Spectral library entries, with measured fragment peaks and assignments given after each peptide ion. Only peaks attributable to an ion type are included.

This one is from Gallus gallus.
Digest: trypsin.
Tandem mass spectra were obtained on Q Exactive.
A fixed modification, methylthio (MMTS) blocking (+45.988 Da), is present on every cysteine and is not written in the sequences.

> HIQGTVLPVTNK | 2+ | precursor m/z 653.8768
110.072 | 78 "immonium H";
129.103 | 68 "y1-H2O";
130.085 | 13 "y1-NH3";
147.113 | 29 "y1";
159.075 | 3 "internal-GT";
169.133 | 6 "internal-PV-CO";
173.130 | 4 "internal-TV-CO";
197.129 | 8 "internal-PV";
201.124 | 6 "internal-TV";
223.154 | 100 "a2";
244.134 | 17 "y2-NH3";
251.152 | 61 "b2";
258.146 | 8 "internal-GTV";
261.156 | 24 "y2";
345.179 | 8 "y3-NH3";
362.204 | 33 "y3";
375.218 | 8 "b7 2+";
379.210 | 7 "b3";
386.204 | 4 "internal-QGTV";
541.292 | 13 "y5-NH3";
558.324 | 59 "y5";
618.338 | 8 "b6-H2O";
636.348 | 24 "b6";
671.407 | 9 "y6";
721.440 | 6 "a7";
749.433 | 40 "b7";
928.543 | 16 "y9";
945.555 | 10 "b9";
1039.578 | 18 "y10-NH3";
1056.609 | 21 "y10"
Assignment confidence: 99%

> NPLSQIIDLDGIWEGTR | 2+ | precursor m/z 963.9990
101.071 | 7 "immonium Q";
159.092 | 4 "immonium W";
175.119 | 16 "y1";
184.109 | 10 "a2";
195.077 | 7 "b2-NH3";
212.103 | 30 "b2";
216.097 | 8 "internal-SQ";
280.166 | 6 "internal-PLS-H2O";
298.175 | 5 "internal-PLS";
308.160 | 37 "b3-NH3";
311.172 | 7 "internal-LSQ-H2O";
325.189 | 52 "b3";
329.181 | 9 "internal-LSQ";
333.188 | 19 "y3";
384.225 | 2 "a4";
394.204 | 13 "b4-H2O";
412.219 | 18 "b4";
426.238 | 12 "internal-PLSQ";
462.231 | 7 "y4";
522.264 | 24 "b5-H2O";
540.275 | 16 "b5";
625.365 | 8 "a6";
636.337 | 9 "b6-NH3";
648.311 | 20 "y5";
653.362 | 18 "b6";
818.416 | 76 "y7";
933.444 | 28 "y8";
1046.525 | 49 "y9";
1161.554 | 65 "y10";
1274.634 | 100 "y11";
1387.722 | 47 "y12";
1498.744 | 12 "y13-NH3";
1515.775 | 28 "y13";
1602.813 | 74 "y14"
Assignment confidence: 99%

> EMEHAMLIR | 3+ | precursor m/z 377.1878
102.055 | 20 "a1";
104.053 | 48 "immonium M";
110.072 | 86 "immonium H";
112.087 | 12 "immonium R-NH3";
175.118 | 100 "y1";
271.176 | 11 "y2-NH3";
288.203 | 33 "y2";
370.715 | 19 "y6 2+";
401.286 | 21 "y3";
532.328 | 19 "y4";
603.365 | 52 "y5"
Assignment confidence: 99%

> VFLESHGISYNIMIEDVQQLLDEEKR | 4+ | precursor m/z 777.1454
102.055 | 16 "immonium E";
104.053 | 34 "immonium M";
110.072 | 16 "immonium H";
120.081 | 100 "immonium F";
136.076 | 71 "immonium Y";
200.137 | 16 "internal-NI-CO";
219.149 | 68 "a2";
228.134 | 15 "internal-NI";
243.133 | 25 "internal-LE";
247.145 | 38 "b2";
259.093 | 39 "internal-EE";
303.213 | 19 "y2";
489.199 | 14 "internal-MIED";
561.300 | 29 "y4";
571.297 | 15 "y9-NH3 2+";
579.809 | 13 "y9 2+";
624.306 | 13 "b11 2+";
676.324 | 38 "y5";
686.858 | 24 "y11 2+";
742.370 | 13 "y12-H2O 2+";
751.379 | 58 "y12 2+";
770.380 | 15 "b7";
789.409 | 48 "y6";
807.920 | 60 "y13 2+";
873.439 | 68 "y14 2+";
883.459 | 23 "b8";
902.490 | 50 "y7";
952.476 | 15 "b9-H2O";
970.488 | 17 "b9";
1030.551 | 51 "y8";
1141.589 | 17 "y9-NH3";
1158.612 | 48 "y9";
1247.608 | 55 "b11";
1257.671 | 14 "y10";
1360.670 | 13 "b12";
1372.697 | 20 "y11";
1501.722 | 22 "y12"
Assignment confidence: 99%

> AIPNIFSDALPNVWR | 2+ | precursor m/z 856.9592
120.081 | 64 "immonium F";
159.090 | 54 "immonium W";
175.116 | 38 "y1";
325.187 | 73 "internal-IPN";
361.197 | 12 "y2";
472.254 | 14 "internal-PNIF";
671.363 | 74 "y5";
764.897 | 18 "y13 2+";
784.440 | 20 "y6";
970.507 | 26 "y8";
1057.542 | 91 "y9";
1204.613 | 100 "y10";
1317.699 | 44 "y11";
1528.769 | 15 "y13"
Assignment confidence: 99%

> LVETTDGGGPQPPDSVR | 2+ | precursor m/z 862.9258
101.071 | 4 "immonium Q";
112.088 | 4 "immonium R-NH3";
158.093 | 3 "y1-NH3";
175.119 | 29 "y1";
185.164 | 38 "a2";
226.119 | 12 "internal-PQ";
361.219 | 14 "y3";
670.353 | 100 "y6";
895.455 | 18 "y8";
952.480 | 22 "y9";
1066.522 | 36 "y11";
1181.554 | 29 "y12";
1282.587 | 23 "y13";
1383.635 | 18 "y14";
1512.673 | 11 "y15"
Assignment confidence: 99%